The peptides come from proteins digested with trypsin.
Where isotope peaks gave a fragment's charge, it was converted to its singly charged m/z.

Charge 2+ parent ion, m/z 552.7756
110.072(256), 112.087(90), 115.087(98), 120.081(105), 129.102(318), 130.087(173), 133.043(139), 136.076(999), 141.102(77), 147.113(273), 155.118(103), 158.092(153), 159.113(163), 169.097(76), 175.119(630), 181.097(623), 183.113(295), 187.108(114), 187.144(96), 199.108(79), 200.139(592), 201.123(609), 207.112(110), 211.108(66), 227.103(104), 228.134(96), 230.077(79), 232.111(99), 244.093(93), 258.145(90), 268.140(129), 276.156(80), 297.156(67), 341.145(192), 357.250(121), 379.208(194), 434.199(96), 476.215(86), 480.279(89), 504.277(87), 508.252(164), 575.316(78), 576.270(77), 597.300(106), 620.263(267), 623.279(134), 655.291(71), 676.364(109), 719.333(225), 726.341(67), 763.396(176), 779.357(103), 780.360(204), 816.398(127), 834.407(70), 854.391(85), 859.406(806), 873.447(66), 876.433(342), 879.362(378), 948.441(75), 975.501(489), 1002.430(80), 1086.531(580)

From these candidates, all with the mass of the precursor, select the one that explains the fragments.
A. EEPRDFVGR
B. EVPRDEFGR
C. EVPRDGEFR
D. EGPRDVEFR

(B)
Count the b and y ions that match: 3 for A, 8 for B, 6 for C and 2 for D.

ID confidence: probable
Competing matches: DLPRDEFGR, unlikely
Fragment annotation, taking the likeliest candidate:
  859.406 y7-NH3
  175.119 y1
  201.123 a2
  975.501 y8
  876.433 y7
  379.208 y3
  508.252 y4
  158.092 y1-NH3
  623.279 y5
  597.300 b5
  120.081 imm(F)
  112.087 imm(R-NH3)
  726.341 b6
  211.108 b2-H2O